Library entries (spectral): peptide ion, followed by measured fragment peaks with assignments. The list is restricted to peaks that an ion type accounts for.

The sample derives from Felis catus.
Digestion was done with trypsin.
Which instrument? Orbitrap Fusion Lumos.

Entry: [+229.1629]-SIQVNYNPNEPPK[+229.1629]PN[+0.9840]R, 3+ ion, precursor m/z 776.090
136.076 381 imm Y
175.119 686 y1
230.170 750 intact tag
290.148 276 y2
387.200 360 y3
430.287 432 b2
461.277 292 y6-NH3++
469.786 979 y6++
558.345 735 b3
639.851 352 y9++
771.456 999 b5
934.521 554 b6
938.561 368 y6
1048.565 551 b7
1278.707 533 y9
1388.705 374 b10
Confidence in the match: 0.98

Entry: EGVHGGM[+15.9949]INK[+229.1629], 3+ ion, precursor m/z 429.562
102.055 49 a1
110.071 255 imm H
195.087 29 internal HG
230.170 745 intact tag
252.109 37 internal HGG
260.119 56 b6-H2O++
333.637 33 b7-H2O++
359.249 32 y1-NH3
376.276 849 y1
395.204 29 a4
399.145 54 internal HGGM[+15.9949]
405.188 145 b4-H2O
423.201 33 b4
462.209 108 b5-H2O
472.310 36 y2-H2O
473.292 241 y2-NH3
490.318 911 y2
519.230 999 b6-H2O
537.241 138 b6
603.402 110 y3
620.277 97 b7-CH4SO
666.265 426 b7-H2O
684.275 259 b7
779.351 35 b8-H2O
Confidence in the match: 0.99

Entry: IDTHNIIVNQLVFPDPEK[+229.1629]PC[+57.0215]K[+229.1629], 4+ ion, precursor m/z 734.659
101.071 97 imm Q
110.071 340 imm H
120.081 122 imm F
230.170 264 intact tag
376.276 206 y1
495.813 140 y4++
574.809 75 b10++
581.267 110 b5
584.360 75 internal PEK[+229.1629]
608.860 999 y6++
633.357 227 y3
694.353 173 b6
714.901 487 y8++
788.434 270 y9++
807.434 137 b7
837.966 95 y10++
900.468 102 b16-NH3++
906.502 150 b8
1148.609 106 b10
Confidence in the match: 0.99

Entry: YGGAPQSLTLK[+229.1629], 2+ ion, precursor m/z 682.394
136.076 307 imm Y
221.092 111 b2
226.118 633 internal PQ
230.170 615 intact tag
278.113 712 b3
313.149 182 internal PQS
321.156 266 a4
349.152 140 b4
376.276 743 y1
489.360 501 y2
499.317 204 y7-H2O++
499.806 112 y7-NH3++
508.321 441 y7++
590.408 995 y3
703.491 467 y4
790.524 999 y5
901.556 198 y6-NH3
918.583 159 y6
1015.635 708 y7
Confidence in the match: 0.99